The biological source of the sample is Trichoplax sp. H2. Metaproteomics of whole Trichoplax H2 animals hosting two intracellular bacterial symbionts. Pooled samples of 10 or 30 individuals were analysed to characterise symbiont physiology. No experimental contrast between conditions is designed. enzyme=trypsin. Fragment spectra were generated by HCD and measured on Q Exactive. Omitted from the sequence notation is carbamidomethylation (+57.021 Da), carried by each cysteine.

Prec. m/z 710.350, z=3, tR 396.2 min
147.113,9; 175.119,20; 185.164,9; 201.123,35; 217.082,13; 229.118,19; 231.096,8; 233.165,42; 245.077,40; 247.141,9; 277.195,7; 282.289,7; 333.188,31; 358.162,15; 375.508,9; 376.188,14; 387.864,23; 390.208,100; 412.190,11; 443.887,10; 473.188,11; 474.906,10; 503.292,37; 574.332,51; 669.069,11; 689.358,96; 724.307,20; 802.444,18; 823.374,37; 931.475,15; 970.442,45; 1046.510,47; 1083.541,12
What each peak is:
175.119	y1
201.123	internal-ID-CO
217.082	internal-DE-CO
229.118	internal-ID
245.077	internal-DE
247.141	internal-VF
333.188	y3
358.162	internal-IDE
376.188	internal-FID
390.208	y4
412.190	b7++
473.188	internal-DELD
503.292	y5
574.332	y6
689.358	y7
724.307	b6
802.444	y8
823.374	b7
931.475	y9
970.442	b8
1046.510	y10
1083.541	b9
Sequence: EHSPCIVFIDELDAIGGTR (secure, 99%)
Modifications: only the fixed ones
Chemical formula: C92H145N25O31S
Bond coverage: 12 of 18
Protein match: AAA+ ATPase domain-containing protein (TRIADDRAFT_31113, B3S8H3)
Observed mass: 2128.028 Da
Order not shown by the fragments: E1-I6, G17-T18